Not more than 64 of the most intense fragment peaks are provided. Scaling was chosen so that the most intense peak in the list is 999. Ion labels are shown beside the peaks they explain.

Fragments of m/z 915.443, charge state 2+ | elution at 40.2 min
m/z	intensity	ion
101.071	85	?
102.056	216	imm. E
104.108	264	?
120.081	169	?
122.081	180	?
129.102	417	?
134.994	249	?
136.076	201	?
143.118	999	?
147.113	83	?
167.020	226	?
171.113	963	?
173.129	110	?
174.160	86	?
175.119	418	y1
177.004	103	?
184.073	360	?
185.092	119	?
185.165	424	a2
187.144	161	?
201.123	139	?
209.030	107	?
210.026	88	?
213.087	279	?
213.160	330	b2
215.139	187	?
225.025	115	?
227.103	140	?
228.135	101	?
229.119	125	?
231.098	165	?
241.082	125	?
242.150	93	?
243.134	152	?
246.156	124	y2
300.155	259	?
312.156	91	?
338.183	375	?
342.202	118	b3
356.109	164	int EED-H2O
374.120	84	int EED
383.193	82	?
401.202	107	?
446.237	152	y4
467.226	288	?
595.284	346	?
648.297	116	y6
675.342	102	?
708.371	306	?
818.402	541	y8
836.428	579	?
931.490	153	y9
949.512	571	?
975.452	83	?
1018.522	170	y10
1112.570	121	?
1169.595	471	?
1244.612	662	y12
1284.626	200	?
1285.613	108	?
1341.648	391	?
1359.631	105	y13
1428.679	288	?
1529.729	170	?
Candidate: VLEEDPESLGLSDAEAR 0.50; else VLEEDPESIGLSDAEAR 0.50
Measured neutral mass: 1828.871 Da
Likely interfering peptide: AVETSGDGYIQLQEYR, 2+, precursor 914.94. Ions: 171.113 [b2], 300.155 [b3], 338.183 [y2], 401.202 [b4], 467.226 [y3], 595.284 [y4], 708.371 [y5], 836.428 [y6], 949.512 [y7], 1112.570 [y8], 1169.595 [y9], 1284.626 [y10], 1341.648 [y11], 1428.679 [y12], 1529.729 [y13]

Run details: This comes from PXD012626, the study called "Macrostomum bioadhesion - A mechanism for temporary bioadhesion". The material is from Macrostomum lignano. Recorded for this sample: strain: DV1. Proteins were digested with trypsin. Precursors were fragmented using HCD; instrument: Q Exactive.